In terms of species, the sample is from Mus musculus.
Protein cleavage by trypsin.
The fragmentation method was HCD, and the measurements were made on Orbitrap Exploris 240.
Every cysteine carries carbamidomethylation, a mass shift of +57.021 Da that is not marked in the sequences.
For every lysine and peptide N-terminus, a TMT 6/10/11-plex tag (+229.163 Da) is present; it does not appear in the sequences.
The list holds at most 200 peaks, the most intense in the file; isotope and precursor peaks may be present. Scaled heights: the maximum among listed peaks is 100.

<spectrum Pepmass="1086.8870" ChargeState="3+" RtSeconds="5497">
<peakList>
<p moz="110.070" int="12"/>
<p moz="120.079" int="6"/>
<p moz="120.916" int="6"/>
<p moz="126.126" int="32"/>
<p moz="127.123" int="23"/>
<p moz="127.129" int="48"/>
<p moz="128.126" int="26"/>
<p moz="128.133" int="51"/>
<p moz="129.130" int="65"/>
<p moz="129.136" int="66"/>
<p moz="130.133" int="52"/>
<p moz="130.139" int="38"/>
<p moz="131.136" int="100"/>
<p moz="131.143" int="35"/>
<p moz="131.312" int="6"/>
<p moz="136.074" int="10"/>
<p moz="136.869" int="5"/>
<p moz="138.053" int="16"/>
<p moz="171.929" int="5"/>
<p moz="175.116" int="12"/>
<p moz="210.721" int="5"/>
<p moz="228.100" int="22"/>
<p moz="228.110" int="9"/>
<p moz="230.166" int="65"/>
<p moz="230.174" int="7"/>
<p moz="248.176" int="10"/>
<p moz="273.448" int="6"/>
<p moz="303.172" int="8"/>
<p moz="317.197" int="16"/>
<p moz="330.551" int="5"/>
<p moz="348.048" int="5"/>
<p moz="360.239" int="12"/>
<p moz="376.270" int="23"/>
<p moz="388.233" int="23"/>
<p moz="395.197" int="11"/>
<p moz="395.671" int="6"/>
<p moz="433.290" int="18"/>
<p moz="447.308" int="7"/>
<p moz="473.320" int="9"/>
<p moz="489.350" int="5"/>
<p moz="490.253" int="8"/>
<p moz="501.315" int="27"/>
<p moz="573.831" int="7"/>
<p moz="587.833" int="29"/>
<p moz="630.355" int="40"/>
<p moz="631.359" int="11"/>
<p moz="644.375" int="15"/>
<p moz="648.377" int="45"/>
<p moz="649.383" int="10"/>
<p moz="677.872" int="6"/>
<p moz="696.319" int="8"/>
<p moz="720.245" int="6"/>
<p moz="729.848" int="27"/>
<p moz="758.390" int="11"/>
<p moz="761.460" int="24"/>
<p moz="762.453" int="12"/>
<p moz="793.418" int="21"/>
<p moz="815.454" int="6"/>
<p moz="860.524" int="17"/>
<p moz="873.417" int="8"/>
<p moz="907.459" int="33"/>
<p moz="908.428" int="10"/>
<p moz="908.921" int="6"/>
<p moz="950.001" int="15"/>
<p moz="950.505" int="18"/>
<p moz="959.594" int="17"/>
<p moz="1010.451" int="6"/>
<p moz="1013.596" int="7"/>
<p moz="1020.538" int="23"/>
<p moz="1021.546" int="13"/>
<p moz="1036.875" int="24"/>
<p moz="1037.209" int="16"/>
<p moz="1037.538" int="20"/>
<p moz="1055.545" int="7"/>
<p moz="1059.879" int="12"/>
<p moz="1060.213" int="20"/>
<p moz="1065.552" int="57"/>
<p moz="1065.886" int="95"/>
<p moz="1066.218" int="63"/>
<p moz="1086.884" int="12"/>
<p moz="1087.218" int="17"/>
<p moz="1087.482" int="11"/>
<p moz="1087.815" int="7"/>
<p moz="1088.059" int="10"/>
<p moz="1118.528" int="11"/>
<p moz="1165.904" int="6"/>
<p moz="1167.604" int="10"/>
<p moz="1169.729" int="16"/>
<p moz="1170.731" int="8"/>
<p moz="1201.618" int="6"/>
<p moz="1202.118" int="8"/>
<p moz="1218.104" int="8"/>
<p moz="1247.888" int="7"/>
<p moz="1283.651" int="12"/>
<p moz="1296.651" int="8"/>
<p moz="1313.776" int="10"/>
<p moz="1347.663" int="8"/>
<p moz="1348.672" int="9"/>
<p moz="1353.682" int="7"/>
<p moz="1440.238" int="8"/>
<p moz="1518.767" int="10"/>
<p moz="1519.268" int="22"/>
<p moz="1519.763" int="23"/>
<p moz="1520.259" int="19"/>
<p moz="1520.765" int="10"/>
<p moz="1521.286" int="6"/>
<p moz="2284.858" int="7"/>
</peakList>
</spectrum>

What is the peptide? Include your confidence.
SALEYNIFEGM[Oxidation]ECRGSPLVVISQGK (0.99)

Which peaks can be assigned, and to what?
131.14 = reporter; 1065.89 = parent-64^3+ isotope; 129.14 = reporter; 230.17 = whole tag; 129.13 = reporter; 1066.22 = parent-64^3+ 2nd isotope; 1065.55 = parent-64^3+; 130.13 = reporter; 128.13 = reporter; 127.13 = reporter; 648.38 = y4; 630.36 = b4; 130.14 = reporter; 131.14 = reporter; 907.46 = b6; 126.13 = reporter; 501.32 = b3; 128.13 = reporter; 761.46 = y5; 127.12 = reporter; 388.23 = b2; 1020.54 = b7; 376.27 = y1; 793.42 = b5; 433.29 = y2; 860.52 = y6; 1087.22 = parent^3+ isotope; 959.59 = y7; 317.20 = b1; 1169.73 = y9; 1021.55 = b7 isotope; 360.24 = a2; 1086.88 = parent^3+; 631.36 = b4 isotope; 1313.78 = y11; 649.38 = y4 isotope; 136.07 = imm(Y); 1167.60 = b8; 473.32 = a3; 1170.73 = y9 isotope; 1296.65 = b9; 815.45 = y13^2+; 120.08 = imm(F)

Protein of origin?
Dihydropyrimidinase-related protein 2 (Dpysl2, O08553), residues 427 to 451.